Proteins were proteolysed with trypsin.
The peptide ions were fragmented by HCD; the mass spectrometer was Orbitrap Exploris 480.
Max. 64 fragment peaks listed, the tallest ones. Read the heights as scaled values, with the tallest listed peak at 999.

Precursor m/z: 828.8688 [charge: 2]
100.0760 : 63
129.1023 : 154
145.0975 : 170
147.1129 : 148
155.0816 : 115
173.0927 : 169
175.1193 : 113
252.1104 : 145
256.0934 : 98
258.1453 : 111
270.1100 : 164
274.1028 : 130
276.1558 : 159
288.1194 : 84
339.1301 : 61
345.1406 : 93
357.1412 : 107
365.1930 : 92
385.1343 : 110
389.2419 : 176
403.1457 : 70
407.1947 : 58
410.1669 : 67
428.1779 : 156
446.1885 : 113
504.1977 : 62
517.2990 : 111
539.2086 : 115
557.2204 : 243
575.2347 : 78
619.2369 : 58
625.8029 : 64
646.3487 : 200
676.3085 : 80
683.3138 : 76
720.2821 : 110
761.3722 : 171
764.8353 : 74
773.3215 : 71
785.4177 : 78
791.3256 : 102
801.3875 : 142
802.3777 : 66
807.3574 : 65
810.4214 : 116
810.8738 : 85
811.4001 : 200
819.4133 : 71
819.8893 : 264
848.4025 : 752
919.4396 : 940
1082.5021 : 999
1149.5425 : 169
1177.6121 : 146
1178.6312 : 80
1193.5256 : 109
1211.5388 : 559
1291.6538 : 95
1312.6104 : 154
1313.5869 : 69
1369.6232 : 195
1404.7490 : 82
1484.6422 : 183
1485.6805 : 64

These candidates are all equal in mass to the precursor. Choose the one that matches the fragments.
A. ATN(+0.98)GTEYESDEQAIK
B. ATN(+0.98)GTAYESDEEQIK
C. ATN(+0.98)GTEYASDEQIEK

Candidate C, ATN(+0.98)GTEYASDEQIEK.

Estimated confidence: 0.99
Peak labels: 147.1129 (y1), 276.1558 (y2), 389.2419 (y3), 517.2990 (y4), 646.3487 (y5), 761.3722 (y6), 848.4025 (y7), 919.4396 (y8), 1082.5021 (y9), 1211.5388 (y10), 1369.6232 (y12), 1484.6422 (y13), 173.0927 (b2), 288.1194 (b3), 345.1406 (b4), 446.1885 (b5), 575.2347 (b6), 129.1023 (y1-H2O), 258.1453 (y2-H2O), 1193.5256 (y10-H2O), 676.3085 (y12-H2O^2), 155.0816 (b2-H2O), 270.1100 (b3-H2O), 428.1779 (b5-H2O), 557.2204 (b6-H2O), 720.2821 (b7-H2O), 791.3256 (b8-H2O), 145.0975 (a2), 256.0934 (internal TN(+0.98)G-H2O), 274.1028 (internal TN(+0.98)G), 403.1457 (internal N(+0.98)GTE)